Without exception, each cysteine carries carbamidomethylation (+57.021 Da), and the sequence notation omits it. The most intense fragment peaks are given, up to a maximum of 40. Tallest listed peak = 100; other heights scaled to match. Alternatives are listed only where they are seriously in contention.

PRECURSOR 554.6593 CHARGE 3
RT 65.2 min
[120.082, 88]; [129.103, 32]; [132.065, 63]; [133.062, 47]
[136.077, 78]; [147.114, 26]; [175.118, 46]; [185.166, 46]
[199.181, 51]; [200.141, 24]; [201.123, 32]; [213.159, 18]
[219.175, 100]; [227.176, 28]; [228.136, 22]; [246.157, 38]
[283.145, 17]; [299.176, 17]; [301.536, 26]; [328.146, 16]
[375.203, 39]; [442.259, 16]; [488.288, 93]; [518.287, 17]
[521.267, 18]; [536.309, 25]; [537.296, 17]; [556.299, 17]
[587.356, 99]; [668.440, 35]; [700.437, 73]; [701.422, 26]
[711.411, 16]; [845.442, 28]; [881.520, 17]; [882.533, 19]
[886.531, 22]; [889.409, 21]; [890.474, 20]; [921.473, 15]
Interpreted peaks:
y1	175.118
y2	246.157
y3	375.203
y4	488.288
y5	587.356
y6	700.437
y8	886.531
b2	227.176
b8-H2O	845.442
a2	199.181
internal-VL-CO	185.166
internal-VL	213.159
Imm-Y	136.077
Proposed peptides:
- LLTEYGVSVLVLEAR 0.99
Calculated mass: 1660.9400 Da
Mass error: +9.7 ppm
Backbone bonds with an ion: 8 of 14
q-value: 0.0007
Protein: Amine oxidase [flavin-containing] A (MAOA, P21397)
Protein positions: 31-45
Neutral mass: 1660.956 Da

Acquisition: The sample under study is from Homo sapiens. Recorded for this sample: material: kidney biopsy, formalin-fixed paraffin-embedded; clinical group: focal segmental glomerulosclerosis (children). The protease here was trypsin. Data were collected with HCD fragmentation on Q Exactive HF.